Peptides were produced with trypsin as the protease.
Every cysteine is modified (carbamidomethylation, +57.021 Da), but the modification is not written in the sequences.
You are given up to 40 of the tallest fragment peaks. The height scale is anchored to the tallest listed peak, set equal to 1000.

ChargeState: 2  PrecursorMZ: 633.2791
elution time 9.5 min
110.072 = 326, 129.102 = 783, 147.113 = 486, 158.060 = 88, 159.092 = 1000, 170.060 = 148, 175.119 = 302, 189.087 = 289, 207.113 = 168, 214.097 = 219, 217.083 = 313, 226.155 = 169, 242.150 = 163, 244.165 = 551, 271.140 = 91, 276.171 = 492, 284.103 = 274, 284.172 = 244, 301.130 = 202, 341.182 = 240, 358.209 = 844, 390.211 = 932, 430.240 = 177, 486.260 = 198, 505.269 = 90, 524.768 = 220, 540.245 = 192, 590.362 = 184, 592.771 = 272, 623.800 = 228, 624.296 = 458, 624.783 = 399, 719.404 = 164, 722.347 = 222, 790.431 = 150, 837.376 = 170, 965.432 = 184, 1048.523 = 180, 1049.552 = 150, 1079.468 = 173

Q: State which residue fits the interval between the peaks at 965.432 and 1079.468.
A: Spacing 114.036 -> asparagine (N), residue mass 114.043.

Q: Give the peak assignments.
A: 129.10 y1-H2O, 147.11 y1, 159.09 immonium W, 284.10 b2-NH3, 301.13 b2, 540.25 y9²⁺, 722.35 y6, 837.38 y7, 965.43 y8, 1079.47 y9

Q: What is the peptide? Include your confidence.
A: WNQDGENM(ox)KK
Match confidence: 90%

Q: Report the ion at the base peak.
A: The peak at m/z 159.092 belongs to immonium W, i.e. the immonium ion of tryptophan.